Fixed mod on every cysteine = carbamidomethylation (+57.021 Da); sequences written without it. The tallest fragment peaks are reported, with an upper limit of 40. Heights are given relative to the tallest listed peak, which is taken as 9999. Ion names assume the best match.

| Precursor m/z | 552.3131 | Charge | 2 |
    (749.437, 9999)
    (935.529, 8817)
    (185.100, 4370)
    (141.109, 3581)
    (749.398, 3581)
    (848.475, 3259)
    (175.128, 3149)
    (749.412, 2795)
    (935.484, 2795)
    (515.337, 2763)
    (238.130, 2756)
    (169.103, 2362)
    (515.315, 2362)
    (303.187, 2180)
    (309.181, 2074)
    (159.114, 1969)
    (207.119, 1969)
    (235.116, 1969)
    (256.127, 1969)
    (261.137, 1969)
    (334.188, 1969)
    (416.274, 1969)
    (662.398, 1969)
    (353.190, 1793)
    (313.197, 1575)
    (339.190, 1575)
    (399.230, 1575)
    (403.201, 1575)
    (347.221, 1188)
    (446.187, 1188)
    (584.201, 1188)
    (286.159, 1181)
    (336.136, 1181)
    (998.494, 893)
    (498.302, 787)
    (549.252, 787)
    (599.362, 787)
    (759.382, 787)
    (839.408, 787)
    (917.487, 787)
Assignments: y3 +GAR 303.187, y4 +L 416.274, y5 +V 515.337, y6 +F 662.398, y7 +S 749.437, y8 +V 848.475, y9 +S 935.529, b2 +AP 169.103, b3 +S 256.127, y3-NH3 286.159, y4-NH3 399.230, y5-NH3 498.302, y9-H2O 917.487, b3-H2O 238.130, a2 141.109
Candidate peptides:
1. APSVSFVLGAR	high, 99%
Modifications: none; Molecular formula: C50H82N14O14; Mass error: -1.7 ppm; Matched intensity: 50%; Bonds covered: 7 of 10; From protein: tRNA-2-methylthio-N(6)-dimethylallyladenosine synthase (miaB, P56131); Precursor neutral mass: 1102.612 Da

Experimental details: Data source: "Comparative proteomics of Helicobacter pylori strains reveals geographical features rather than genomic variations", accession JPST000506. The sample: organism: Helicobacter pylori. The digest was prepared with trypsin.